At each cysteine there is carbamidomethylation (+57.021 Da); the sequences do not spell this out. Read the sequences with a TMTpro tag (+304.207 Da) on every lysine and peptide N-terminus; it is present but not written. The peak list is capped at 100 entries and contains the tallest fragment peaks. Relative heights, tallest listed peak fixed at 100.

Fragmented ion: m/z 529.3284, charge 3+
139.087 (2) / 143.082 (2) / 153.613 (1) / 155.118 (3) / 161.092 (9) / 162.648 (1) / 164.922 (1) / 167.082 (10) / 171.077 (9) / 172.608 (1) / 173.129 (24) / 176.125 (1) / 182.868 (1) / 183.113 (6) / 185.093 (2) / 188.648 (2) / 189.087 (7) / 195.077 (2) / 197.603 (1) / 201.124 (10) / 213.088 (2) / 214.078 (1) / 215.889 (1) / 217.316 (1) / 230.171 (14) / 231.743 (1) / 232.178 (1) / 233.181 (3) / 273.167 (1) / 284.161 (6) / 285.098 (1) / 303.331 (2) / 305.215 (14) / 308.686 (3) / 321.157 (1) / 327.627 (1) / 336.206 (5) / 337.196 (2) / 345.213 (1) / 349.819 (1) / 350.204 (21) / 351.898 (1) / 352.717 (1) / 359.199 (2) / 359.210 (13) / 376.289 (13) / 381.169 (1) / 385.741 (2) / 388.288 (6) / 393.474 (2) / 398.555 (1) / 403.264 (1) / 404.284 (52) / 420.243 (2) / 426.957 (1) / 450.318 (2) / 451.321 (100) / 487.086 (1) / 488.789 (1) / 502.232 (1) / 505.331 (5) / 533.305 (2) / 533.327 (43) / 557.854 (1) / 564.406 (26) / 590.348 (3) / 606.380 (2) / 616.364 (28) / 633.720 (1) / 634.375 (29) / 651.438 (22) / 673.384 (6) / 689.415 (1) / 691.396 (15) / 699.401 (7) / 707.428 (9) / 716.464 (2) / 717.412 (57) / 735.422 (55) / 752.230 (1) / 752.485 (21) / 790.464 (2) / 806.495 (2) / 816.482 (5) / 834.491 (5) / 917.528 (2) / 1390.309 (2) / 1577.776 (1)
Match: VETTVTSLK
Assignment confidence: high, 99%
Elemental formula: C58[13C]14H126N12[15N]4O22
Calculated mass: 1584.9584 Da
Matched intensity: 75%
Bond coverage: 8 of 8
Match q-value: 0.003
Protein match: TPD52 like 1 (Tpd52l1, A0A8I6G8U7)
Location: 159-167
Peak annotations: 161.092 -> int(TS-CO) | 171.077 -> int(TS-H2O) | 173.129 -> int(TV-CO) | 183.113 -> int(TV-H2O) | 189.087 -> int(TS) | 201.124 -> int(TV) | 305.215 -> whole tag | 376.289 -> a1 | 404.284 -> b1 | 451.321 -> y1 | 505.331 -> a2 | 533.327 -> b2 | 564.406 -> y2 | 606.380 -> a3 | 616.364 -> b3-H2O | 634.375 -> b3 | 651.438 -> y3 | 707.428 -> a4 | 717.412 -> b4-H2O | 735.422 -> b4 | 752.485 -> y4 | 806.495 -> a5 | 816.482 -> b5-H2O | 834.491 -> b5 | 917.528 -> b6-H2O

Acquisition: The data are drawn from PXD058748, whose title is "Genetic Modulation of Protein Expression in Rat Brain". This one is from Rattus norvegicus. Sample conditions: material: whole brain. The digestion used trypsin. Fragmentation by HCD; spectra measured on Orbitrap Fusion.